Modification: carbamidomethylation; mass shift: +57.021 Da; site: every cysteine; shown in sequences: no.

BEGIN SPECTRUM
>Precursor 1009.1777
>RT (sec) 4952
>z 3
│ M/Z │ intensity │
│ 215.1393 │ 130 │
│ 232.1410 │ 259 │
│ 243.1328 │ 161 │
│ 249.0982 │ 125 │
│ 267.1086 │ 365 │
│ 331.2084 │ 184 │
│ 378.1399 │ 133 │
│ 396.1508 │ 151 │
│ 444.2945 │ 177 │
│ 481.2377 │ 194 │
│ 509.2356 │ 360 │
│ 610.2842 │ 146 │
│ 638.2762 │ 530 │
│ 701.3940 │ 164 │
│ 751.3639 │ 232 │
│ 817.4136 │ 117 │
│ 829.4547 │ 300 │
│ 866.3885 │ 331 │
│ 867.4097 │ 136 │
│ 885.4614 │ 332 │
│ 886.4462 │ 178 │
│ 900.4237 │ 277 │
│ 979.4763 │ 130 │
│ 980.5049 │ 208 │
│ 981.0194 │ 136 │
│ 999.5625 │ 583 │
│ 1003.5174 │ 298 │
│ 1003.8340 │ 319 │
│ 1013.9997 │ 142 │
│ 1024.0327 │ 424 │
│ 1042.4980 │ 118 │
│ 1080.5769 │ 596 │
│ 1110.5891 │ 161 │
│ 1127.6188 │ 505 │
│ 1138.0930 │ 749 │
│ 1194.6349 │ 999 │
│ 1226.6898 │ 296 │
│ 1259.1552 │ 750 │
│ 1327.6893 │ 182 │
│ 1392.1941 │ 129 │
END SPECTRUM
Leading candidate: IEEHELDLSNLVEQQVQGIQQEIVGR and a sodium ion in place of a proton (+21.982 Da), position not fixed by the fragments
Conf.: 90%
Competing matches: n/a
Protein match: Fat-body protein 1 (Fbp1, Q04691)
Ion assignments:
  232.14 y2
  331.21 y3
  444.29 y4
  701.39 y6
  829.45 y7
  999.56 y9
  1127.62 y10
  1226.69 y11
  817.41 y14++
  980.50 y17++
  1024.03 y18++
  1080.58 y19++
  1138.09 y20++
  1194.63 y21++
  1259.16 y22++
  1327.69 y23++
  885.46 y23+++
  1392.19 y24++
  243.13 b2
  509.24 b4
  638.28 b5
  751.36 b6
  866.39 b7
  979.48 b8
  900.42 b15++
  1014.00 b17++
  1042.50 b18++
  1110.59 y10-NH3
  481.24 b8-H2O++
  215.14 a2
  610.28 a5
  1003.52 parent-NH3+++
  249.10 EH-H2O internal
  267.11 EH internal
  378.14 EEH-H2O internal
  396.15 EEH internal

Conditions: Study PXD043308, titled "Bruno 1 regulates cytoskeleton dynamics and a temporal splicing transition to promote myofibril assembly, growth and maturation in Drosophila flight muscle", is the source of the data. Sample: Drosophila melanogaster. The protease here was trypsin. Note that the data were acquired on Q Exactive HF with HCD fragmentation.